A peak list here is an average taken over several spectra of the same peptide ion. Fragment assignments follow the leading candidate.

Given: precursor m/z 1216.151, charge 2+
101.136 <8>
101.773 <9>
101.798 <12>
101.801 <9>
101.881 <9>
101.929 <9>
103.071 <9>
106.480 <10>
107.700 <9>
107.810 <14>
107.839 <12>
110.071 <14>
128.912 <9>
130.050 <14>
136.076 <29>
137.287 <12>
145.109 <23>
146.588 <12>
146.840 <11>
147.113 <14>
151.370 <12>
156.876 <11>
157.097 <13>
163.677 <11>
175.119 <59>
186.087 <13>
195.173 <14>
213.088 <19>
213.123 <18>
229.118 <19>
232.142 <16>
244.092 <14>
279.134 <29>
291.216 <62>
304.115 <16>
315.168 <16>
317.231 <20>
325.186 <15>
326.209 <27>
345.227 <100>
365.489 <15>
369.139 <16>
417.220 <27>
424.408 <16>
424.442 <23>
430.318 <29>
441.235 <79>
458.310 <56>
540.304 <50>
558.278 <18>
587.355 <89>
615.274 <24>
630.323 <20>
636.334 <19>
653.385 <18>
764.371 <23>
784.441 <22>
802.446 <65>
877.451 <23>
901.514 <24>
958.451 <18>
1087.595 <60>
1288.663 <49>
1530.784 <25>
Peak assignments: 175.119: y_1 +R | 417.220: y_4 +GNA | 764.371: y_7 +EAF | 877.451: y_8 +L | 1087.595: y_10 +PL | 1288.663: y_12 +SN | 1530.784: y_14 +LE | 232.142: b_1 +(+144.10)-S | 345.227: b_2 +L | 458.310: b_3 +I | 587.355: b_4 +E | 802.446: b_6 +SQ | 901.514: b_7 +V | 784.441: b_6-H2O | 317.231: a_2 | 430.318: a_3 | 186.087: internal NA | 315.168: internal SQV | 325.186: internal NPL | 145.109: intact tag
Sequence: (+144.10)-SLIESQVLESNPLLEAFGNAR (prob. 0.99)
PTMs: an iTRAQ 4-plex tag on the N-terminus; Formula: C104[13C]3H175N28[15N]O35; Matched intensity: 48%; Order not shown by the fragments: S5-Q6, L8-E9, S10-N11, P12-L13, E15-F17, G18-A20

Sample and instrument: The sample is from Plasmodium falciparum. Dissociation method: HCD.